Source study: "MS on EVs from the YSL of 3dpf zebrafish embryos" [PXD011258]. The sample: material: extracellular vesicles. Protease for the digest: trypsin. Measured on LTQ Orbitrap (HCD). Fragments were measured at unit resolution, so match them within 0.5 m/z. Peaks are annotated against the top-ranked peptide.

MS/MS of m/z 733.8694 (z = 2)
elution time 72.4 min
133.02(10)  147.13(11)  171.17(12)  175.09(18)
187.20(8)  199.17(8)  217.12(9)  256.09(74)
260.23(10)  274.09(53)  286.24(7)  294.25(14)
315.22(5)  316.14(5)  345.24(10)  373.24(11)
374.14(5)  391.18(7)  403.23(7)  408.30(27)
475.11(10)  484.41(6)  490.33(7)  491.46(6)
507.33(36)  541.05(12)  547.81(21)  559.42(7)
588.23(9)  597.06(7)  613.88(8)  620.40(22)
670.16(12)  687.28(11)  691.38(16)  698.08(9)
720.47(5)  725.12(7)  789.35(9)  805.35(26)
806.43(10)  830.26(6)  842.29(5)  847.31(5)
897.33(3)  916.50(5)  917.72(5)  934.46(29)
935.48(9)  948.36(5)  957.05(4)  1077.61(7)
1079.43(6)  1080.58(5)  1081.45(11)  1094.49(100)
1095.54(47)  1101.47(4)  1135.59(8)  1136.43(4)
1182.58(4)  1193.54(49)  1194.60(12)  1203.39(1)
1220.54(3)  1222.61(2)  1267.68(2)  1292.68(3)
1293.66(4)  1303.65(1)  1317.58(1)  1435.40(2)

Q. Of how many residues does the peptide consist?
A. Residue count: 13.

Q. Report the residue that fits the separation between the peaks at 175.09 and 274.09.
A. Gap: 99.00 | Match: valine (V) | Residue mass: 99.07

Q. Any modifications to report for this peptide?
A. Yes, the peptide is modified: carbamidomethylation on C5.

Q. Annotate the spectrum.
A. 147.13 (y1+ or a2+), 175.09 (b2+), 256.09 (b3-H2O+), 274.09 (b3+), 294.25 (y2+), 345.24 (a4+), 373.24 (b4+), 391.18 (y3-NH3+), 403.23 (y7++), 408.30 (y3+), 490.33 (y4-NH3+), 507.33 (y4+), 547.81 (y9++), 620.40 (y5+), 691.38 (y6+), 725.12 (p-H2O++), 805.35 (y7+), 806.43 (y7+ 13C), 830.26 (b8-NH3+), 847.31 (b8+), 916.50 (y8-H2O+), 934.46 (y8+), 935.48 (y8+ 13C), 1077.61 (y9-NH3+), 1094.49 (y9+), 1095.54 (y9+ 13C), 1193.54 (y10+), 1194.60 (y10+ 13C), 1303.65 (b12-NH3+)

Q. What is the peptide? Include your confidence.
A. SSVVC(cam)ENAIVNFK (99%)

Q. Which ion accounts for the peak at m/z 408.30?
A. The peak at m/z 408.30 is assigned to y3+, which represents the last 3 residues (NFK), charge 1+.

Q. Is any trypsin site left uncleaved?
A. None were missed.

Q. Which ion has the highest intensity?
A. Identity of m/z 1094.49: y9+ - the last 9 residues (CENAIVNFK), charge 1+.

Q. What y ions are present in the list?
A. y2, y3, y4, y5, y6, y7, y8, y9 and y10.